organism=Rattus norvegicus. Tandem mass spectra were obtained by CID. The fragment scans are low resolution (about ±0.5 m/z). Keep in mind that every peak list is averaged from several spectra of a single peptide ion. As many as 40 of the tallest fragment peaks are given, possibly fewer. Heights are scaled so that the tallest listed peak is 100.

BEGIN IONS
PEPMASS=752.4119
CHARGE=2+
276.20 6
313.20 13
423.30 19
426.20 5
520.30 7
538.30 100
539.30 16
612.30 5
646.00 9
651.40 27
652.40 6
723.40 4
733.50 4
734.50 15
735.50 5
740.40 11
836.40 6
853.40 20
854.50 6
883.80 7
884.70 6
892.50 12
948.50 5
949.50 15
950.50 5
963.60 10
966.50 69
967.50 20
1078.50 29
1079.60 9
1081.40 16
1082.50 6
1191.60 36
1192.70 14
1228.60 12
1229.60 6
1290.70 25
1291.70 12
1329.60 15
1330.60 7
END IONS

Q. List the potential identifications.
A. NVVIDAQLLDFTR
Confidence in the match: 99%

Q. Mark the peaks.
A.
y4	538.30
b9	966.50
y10	1191.60
y9	1078.50
y5	651.40
y11	1290.70
b8	853.40
b9 isotope	967.50
y3	423.30
b10	1081.40
y4 isotope	539.30
b12	1329.60
b9-NH3	949.50
y10 isotope	1192.70
b3	313.20
y11 isotope	1291.70
y7	892.50
b11	1228.60
b7	740.40
y8	963.60
y9 isotope	1079.60
y11²⁺	646.00
y4-H2O	520.30
b12 isotope	1330.60
b8-NH3	836.40
b8 isotope	854.50
y2	276.20
y5 isotope	652.40
b10 isotope	1082.50
b11 isotope	1229.60
b6	612.30
b9-NH3 isotope	950.50
b4	426.20
b9-H2O	948.50
b7-NH3	723.40

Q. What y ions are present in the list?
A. y2, y3, y4, y5, y7, y8, y9, y10 and y11.

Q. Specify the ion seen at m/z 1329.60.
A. It is b12 at m/z 1329.60: the first 12 residues (NVVIDAQLLDFT), charge 1+.

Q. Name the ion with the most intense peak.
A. m/z 538.30: y4, the last 4 residues (DFTR), charge 1+.